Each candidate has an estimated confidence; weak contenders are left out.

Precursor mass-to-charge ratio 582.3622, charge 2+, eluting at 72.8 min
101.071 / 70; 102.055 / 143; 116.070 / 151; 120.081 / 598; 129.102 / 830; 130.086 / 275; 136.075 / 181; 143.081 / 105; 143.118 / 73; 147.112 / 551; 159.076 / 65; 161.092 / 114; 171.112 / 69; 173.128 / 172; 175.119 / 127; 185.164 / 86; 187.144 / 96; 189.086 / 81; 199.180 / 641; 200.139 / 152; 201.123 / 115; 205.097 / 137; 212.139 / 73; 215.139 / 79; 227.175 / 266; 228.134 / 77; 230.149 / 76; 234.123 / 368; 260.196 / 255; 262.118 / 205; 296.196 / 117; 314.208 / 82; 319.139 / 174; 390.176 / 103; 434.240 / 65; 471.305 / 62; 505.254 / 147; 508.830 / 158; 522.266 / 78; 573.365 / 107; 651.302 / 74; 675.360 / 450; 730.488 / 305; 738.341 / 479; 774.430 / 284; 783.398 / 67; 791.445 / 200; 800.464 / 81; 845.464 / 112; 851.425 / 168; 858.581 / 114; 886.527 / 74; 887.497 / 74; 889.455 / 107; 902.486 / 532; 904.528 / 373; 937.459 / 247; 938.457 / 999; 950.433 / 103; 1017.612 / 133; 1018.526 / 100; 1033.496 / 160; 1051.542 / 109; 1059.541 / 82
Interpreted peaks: 147.112 is y_1+ +K, 260.196 is y_2+ +I, 730.488 is y_6+, 858.581 is y_7+ +K, 508.830 is y_9++ +GT, 205.097 is b_2+ +FG, 434.240 is b_4+ +TK, 791.445 is b_7+ +FPL, 904.528 is b_8+ +L, 1017.612 is b_9+ +I, 129.102 is y_1-H2O+, 130.086 is y_1-NH3+, 887.497 is b_8-NH3+, 120.081 is immonium F
Peptide: FGTKFPLLIK
Confidence in the match: confident, 99%
Competing matches: n/a
PTMs: none
Formula: C59H94N12O12
Mass error: -1.3 ppm
Share of listed intensity explained: 32%
Apparently also in the isolation window: NFGAVGIGLC(cam)R, 2+, precursor 582.30. Ions: 175.119 is y_1+, 262.118 is b_2+, 319.139 is b_3+, 390.176 is b_4+, 505.254 is y_4+, 675.360 is y_6+, 774.430 is y_7+, 845.464 is y_8+, 902.486 is y_9+

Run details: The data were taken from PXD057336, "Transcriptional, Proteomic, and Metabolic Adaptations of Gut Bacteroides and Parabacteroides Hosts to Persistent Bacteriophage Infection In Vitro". The proteins underwent trypsin digestion. Mass spectrometer: Orbitrap Exploris 480. Fragmentation method: HCD.